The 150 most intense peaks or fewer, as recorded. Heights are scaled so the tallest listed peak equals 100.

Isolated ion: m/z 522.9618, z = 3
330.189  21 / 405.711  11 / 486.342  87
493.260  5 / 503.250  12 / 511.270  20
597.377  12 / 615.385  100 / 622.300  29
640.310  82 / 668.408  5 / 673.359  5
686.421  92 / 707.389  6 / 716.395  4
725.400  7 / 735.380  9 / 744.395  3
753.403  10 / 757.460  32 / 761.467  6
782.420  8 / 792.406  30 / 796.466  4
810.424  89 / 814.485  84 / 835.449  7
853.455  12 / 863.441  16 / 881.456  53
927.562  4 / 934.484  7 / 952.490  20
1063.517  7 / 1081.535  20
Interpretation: HPIYELGAAELVVR
ID confidence: very high
Modifications: none | Elemental formula: C72H115N19O20 | Calculated mass: 1565.8566 Da | Matched intensity: 97% | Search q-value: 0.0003 | Neutral mass: 1565.864 Da
Peaks accounted for:
m/z 615.385: y5
m/z 686.421: y6
m/z 810.424: b7
m/z 486.342: y4
m/z 814.485: y8
m/z 640.310: b5
m/z 881.456: b8
m/z 757.460: y7
m/z 792.406: b7-18
m/z 622.300: b5-18
m/z 330.189: b3-18
m/z 511.270: b4
m/z 952.490: b9
m/z 1081.535: b10
m/z 863.441: b8-18
m/z 597.377: y5-18
m/z 503.250: internal PIYE
m/z 853.455: a8
m/z 405.711: b7^2
m/z 753.403: b6
m/z 735.380: b6-18
m/z 782.420: a7
m/z 725.400: a6
m/z 1063.517: b10-18
m/z 934.484: b9-18
m/z 673.359: internal PIYELG
m/z 493.260: b4-18
m/z 668.408: y6-18
m/z 927.562: y9
m/z 796.466: y8-18

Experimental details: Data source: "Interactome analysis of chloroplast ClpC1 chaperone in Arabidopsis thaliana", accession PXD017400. organism=Arabidopsis thaliana. The sample: material: rosette leaf, StrepTactin affinity eluate. The proteins were cleaved with trypsin. Recorded on Q Exactive.